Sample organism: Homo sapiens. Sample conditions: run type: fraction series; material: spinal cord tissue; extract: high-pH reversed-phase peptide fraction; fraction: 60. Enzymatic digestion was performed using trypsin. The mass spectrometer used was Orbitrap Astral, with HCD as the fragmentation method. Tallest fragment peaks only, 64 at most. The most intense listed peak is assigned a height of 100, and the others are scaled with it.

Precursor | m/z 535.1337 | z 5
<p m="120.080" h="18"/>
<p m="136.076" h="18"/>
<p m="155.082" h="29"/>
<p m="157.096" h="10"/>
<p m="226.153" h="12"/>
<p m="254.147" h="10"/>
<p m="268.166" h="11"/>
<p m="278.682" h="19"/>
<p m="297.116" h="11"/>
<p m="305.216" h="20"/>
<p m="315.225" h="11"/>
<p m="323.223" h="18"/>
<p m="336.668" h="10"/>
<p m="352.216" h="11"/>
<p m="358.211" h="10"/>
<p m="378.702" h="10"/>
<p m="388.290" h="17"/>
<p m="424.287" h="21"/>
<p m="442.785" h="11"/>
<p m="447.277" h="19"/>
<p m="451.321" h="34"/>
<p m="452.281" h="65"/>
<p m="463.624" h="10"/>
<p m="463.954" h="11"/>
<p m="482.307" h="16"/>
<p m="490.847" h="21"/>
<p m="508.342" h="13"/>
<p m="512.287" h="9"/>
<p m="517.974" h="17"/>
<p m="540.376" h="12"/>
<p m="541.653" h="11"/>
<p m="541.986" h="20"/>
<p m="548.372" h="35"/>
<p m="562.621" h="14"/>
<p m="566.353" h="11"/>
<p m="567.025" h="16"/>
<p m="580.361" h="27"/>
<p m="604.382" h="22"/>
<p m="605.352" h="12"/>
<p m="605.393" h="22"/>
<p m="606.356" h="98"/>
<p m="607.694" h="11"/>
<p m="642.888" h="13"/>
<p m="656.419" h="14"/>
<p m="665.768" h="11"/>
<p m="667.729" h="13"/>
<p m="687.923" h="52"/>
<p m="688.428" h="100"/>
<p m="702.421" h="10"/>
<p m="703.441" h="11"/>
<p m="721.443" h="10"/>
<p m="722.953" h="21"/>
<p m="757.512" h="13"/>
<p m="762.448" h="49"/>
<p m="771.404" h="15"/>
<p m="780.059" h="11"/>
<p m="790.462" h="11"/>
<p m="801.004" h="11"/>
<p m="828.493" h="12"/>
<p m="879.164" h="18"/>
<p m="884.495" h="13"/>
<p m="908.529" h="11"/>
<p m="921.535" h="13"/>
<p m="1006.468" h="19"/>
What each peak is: 120.080 (imm(F)); 254.147 (internal PGV); 268.166 (internal LPG); 305.216 (tag ion); 424.287 (a1); 451.321 (y1); 452.281 (b1); 482.307 (y9 3+); 490.847 (y3 2+); 540.376 (y4 2+); 548.372 (y2); 604.382 (y13 3+); 606.356 (b3); 656.419 (y15 3+); 722.953 (y9 2+); 762.448 (b5); 801.004 (y11 2+)
Call: [TMTpro]-FPGVGVLPGVPT[Dehydrated]GAGVK[TMTpro]PK[TMTpro]
Estimated probability: 80%
Neutral mass: 2670.632 Da